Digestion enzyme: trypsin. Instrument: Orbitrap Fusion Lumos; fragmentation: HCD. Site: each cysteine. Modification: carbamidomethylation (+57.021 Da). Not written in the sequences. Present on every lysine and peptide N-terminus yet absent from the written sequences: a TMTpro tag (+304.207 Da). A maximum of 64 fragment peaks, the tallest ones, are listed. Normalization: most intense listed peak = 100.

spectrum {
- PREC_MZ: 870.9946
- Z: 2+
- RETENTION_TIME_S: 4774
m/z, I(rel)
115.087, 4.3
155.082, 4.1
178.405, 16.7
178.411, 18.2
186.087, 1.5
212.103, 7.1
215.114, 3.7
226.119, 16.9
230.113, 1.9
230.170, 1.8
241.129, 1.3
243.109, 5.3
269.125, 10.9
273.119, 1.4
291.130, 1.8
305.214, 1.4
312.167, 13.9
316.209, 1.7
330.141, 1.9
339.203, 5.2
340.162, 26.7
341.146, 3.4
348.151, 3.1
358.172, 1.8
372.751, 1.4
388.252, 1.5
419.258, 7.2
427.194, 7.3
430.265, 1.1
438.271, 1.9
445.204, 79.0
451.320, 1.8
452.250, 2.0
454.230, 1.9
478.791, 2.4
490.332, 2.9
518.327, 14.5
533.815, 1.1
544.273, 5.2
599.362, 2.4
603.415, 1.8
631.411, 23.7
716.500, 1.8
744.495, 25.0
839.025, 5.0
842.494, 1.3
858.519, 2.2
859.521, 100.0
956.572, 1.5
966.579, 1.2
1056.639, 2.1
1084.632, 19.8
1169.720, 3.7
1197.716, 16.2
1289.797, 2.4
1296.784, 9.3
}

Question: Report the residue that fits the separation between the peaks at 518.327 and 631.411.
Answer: The peaks are 113.084 apart, matching leucine or isoleucine (L/I) with residue mass 113.084.

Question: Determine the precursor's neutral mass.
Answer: M = (m/z − 1.00728) × 2 = 1739.975 Da.

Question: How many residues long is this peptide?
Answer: Length: 15 residues.

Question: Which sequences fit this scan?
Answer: NVLLDPQLVPGGGAS
Estimated probability: 99%
Next best: n/a

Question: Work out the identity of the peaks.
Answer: int. PG at 155.082 | int. GGA at 186.087 | int. PGG at 212.103 | int. PQ at 226.119 | int. GGGA at 243.109 | int. PGGG at 269.125 | y4-H2O at 273.119 | y4 at 291.130 | cleaved tag at 305.214 | y5-H2O at 330.141 | int. PQL at 339.203 | int. PGGGA at 340.162 | int. DPQ at 341.146 | y5 at 348.151 | b1 at 419.258 | y6-H2O at 427.194 | int. PQLV at 438.271 | y6 at 445.204 | int. LDPQ at 454.230 | a2 at 490.332 | b2 at 518.327 | y7 at 544.273 | a3 at 603.415 | b3 at 631.411 | a4 at 716.500 | b4 at 744.495 | b5-NH3 at 842.494 | b5 at 859.521 | b6 at 956.572 | a7 at 1056.639 | b7 at 1084.632 | a8 at 1169.720 | b8 at 1197.716 | b9 at 1296.784

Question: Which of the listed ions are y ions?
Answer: y4, y5, y6 and y7.

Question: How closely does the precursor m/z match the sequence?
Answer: The theoretical value, m/z 870.9944, yields a relative error of +0.2 ppm.

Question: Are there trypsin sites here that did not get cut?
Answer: It has none.

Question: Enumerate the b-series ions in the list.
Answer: b1, b2, b3, b4, b5, b6, b7, b8 and b9.